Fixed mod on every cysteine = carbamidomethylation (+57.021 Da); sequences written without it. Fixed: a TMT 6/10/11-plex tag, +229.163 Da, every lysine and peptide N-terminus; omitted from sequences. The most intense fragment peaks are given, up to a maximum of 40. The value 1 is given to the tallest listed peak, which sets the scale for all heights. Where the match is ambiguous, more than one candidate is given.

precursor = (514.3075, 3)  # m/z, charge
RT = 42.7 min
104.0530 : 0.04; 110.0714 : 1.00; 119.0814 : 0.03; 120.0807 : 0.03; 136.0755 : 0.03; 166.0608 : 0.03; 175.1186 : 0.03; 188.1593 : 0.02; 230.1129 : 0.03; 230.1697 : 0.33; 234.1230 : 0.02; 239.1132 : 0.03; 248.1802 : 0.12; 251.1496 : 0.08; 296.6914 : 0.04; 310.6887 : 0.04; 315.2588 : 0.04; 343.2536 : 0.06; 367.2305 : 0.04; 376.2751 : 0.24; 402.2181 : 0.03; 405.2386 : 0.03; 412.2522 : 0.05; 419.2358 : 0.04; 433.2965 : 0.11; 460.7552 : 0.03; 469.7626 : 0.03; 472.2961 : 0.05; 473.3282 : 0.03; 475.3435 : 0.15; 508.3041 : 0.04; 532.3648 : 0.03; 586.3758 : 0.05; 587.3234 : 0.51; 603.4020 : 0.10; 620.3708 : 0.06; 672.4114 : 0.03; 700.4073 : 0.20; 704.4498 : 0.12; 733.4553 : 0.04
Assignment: LEDLHTQVK (prob. 99%)
Precursor error: -1.3 ppm
Share of listed intensity explained: 80%
Cleavages seen: 8 of 8
Residues whose order the peaks leave open: none
Explained peaks:
104.0530 : 0.04 ?; 110.0714 : 1.00 imm(H); 119.0814 : 0.03 ?; 120.0807 : 0.03 ?; 136.0755 : 0.03 ?; 166.0608 : 0.03 ?; 175.1186 : 0.03 ?; 188.1593 : 0.02 ?; 230.1129 : 0.03 internal TQ; 230.1697 : 0.33 whole tag; 234.1230 : 0.02 ?; 239.1132 : 0.03 internal HT; 248.1802 : 0.12 ?; 251.1496 : 0.08 internal LH; 296.6914 : 0.04 ?; 310.6887 : 0.04 ?; 315.2588 : 0.04 a1; 343.2536 : 0.06 b1; 367.2305 : 0.04 ?; 376.2751 : 0.24 y1; 402.2181 : 0.03 ?; 405.2386 : 0.03 ?; 412.2522 : 0.05 y5-H2O++; 419.2358 : 0.04 b5++; 433.2965 : 0.11 ?; 460.7552 : 0.03 b6-H2O++; 469.7626 : 0.03 b6++; 472.2961 : 0.05 b2; 473.3282 : 0.03 ?; 475.3435 : 0.15 y2; 508.3041 : 0.04 precursor-H2O+++; 532.3648 : 0.03 ?; 586.3758 : 0.05 y3-NH3; 587.3234 : 0.51 b3; 603.4020 : 0.10 y3; 620.3708 : 0.06 ?; 672.4114 : 0.03 a4; 700.4073 : 0.20 b4; 704.4498 : 0.12 y4; 733.4553 : 0.04 ?

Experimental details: The sample was sourced from Oreochromis niloticus niloticus. Nile tilapia were infected with a virulent Streptococcus agalactiae strain (HN016) or its attenuated passage-derived strain (YM001), alongside uninfected controls, to study how the pathogen causes acute meningitis. Host tissues were analysed by TMT-labelled quantitative proteomics with high-pH peptide fractionation. Sample details: fraction: 10. Enzyme: trypsin. Mass spectrometer: Q Exactive. Fragmentation method: HCD.